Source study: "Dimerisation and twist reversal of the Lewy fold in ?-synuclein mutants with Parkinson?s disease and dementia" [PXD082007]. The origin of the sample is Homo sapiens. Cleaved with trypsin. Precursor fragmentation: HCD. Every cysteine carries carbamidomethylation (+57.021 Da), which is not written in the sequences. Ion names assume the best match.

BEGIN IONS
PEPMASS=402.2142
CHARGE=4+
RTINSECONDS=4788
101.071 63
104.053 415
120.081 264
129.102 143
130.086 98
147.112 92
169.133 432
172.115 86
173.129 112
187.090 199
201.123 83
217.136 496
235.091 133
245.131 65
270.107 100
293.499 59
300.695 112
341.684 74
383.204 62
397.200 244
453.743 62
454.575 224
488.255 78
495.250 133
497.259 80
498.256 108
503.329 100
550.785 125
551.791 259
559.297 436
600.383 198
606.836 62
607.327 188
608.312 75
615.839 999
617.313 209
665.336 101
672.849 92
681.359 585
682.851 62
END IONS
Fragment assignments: 101.071 Q immonium; 104.053 M immonium; 129.102 y1-H2O+; 130.086 y1-NH3+; 147.112 y1+; 217.136 a2+; 245.131 b2+; 454.575 y11+++; 498.256 y12+++; 550.785 y9-NH3++; 559.297 y9++; 606.836 y10-H2O++; 607.327 y10-NH3++; 615.839 y10++; 672.849 y11-NH3++; 681.359 y11++
Peptide: IMMLCEARRAVQK
Estimated confidence: 90%
Other candidates: none
Modifications: only the fixed ones
Molecular formula: C66H120N22O18S3
Theoretical neutral mass: 1604.8313 Da
Error: -2.2 ppm
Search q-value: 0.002
Protein: Translation factor GUF1, mitochondrial (GUF1, Q8N442)
Taxon: Homo sapiens
Observed mass: 1604.828 Da
Order not fixed by the main ion series: C5-Q12